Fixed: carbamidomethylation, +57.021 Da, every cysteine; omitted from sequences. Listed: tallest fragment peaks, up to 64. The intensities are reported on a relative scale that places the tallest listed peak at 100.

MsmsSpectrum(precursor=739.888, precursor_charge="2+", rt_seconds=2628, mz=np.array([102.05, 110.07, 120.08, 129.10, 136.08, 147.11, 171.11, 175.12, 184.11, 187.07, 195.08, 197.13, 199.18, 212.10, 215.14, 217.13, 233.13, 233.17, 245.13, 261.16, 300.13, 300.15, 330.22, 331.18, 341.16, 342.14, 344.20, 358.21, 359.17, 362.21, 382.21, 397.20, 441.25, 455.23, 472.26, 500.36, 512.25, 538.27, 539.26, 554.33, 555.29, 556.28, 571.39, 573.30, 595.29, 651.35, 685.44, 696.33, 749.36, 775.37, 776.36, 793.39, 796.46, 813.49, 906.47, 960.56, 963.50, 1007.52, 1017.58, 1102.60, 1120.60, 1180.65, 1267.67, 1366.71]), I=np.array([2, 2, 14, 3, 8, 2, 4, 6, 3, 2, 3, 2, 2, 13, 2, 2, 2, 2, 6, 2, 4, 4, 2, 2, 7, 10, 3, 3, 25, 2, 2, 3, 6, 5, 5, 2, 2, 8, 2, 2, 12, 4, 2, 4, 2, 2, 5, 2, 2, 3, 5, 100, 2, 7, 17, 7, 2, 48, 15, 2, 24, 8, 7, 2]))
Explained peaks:
mz,ion
120.08,immonium F
175.12,y1
184.11,a2
195.08,b2-NH3
197.13,internal LT-H2O
212.10,b2
215.14,internal LT
217.13,internal PF-CO
233.17,internal FL-CO
245.13,internal PF
261.16,internal FL
331.18,a3
341.16,b3-H2O
342.14,b3-NH3
344.20,internal FLT-H2O
358.21,internal PFL
359.17,b3
362.21,internal FLT
397.20,y7²⁺
455.23,b4-NH3
472.26,b4
555.29,b5-H2O
573.30,b5
595.29,y5
696.33,y6
775.37,y7-H2O
776.36,y7-NH3
793.39,y7
906.47,y8
1007.52,y9
1102.60,y10-H2O
1120.60,y10
1267.67,y11
Best candidate: NPFLTIPTSVM[Dioxidation]AR 85%; or anything else 15%
Bond coverage: 8 of 12
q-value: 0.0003
Measured neutral mass: 1477.761 Da
Stretches of unproven order: N1-P2, S9-A12

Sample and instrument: Biological source: Prevotella intermedia ATCC 25611 = DSM 20706. Sample conditions: strain: ATCC 25611. Enzymatic digestion was performed using trypsin. The mass spectrometer used for acquisition was Orbitrap Fusion Lumos.